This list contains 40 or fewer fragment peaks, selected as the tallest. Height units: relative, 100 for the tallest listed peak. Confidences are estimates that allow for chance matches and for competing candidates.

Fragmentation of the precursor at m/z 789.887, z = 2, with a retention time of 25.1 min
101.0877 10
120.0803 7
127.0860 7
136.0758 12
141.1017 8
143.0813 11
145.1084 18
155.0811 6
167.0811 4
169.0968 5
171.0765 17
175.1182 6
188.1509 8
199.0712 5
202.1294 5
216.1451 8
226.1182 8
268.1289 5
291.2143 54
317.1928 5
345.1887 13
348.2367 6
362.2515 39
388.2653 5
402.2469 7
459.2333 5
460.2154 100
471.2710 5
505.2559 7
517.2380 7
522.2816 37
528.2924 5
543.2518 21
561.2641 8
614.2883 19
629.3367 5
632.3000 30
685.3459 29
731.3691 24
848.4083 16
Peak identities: {"y1 +K(itraq4)": 291.21, "y2 +A": 362.25, "y3 +C(cam)": 522.28, "y4 +Y": 685.35, "y5 +Y": 848.41, "b1 +(itraq4)-A": 216.15, "b2 +E": 345.19, "b3 +D": 460.22, "b4 +T": 561.26, "b5 +A": 632.30, "b6 +V": 731.37, "y3-NH3": 505.26, "b4-H2O": 543.25, "b5-H2O": 614.29, "a1": 188.15, "a2": 317.19, "Y immonium": 136.08, "intact tag": 145.11}
Top hit: (itraq4)-AEDTAVYYC(cam)AK(itraq4)
Probability correct: 99%
Other contenders: nothing close
Modifications: an iTRAQ 4-plex tag on the N-terminus, carbamidomethylation on C9 and an iTRAQ 4-plex tag on K11 | Formula: C64[13C]6H107N15[15N]2O22S | Theoretical neutral mass: 1577.7639 Da | Explained intensity: 75% | Cleavages seen: 10 of 10 | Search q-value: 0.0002 | Order not shown by the fragments: none

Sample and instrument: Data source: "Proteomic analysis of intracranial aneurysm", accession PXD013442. The sample is from Homo sapiens. Experimental condition: material: brain vessel tissue; groups in itraq mix: control and three intracranial aneurysm subgroups (pooled). Enzyme: trypsin. The mass spectrometer used was LTQ Orbitrap, with HCD as the fragmentation method.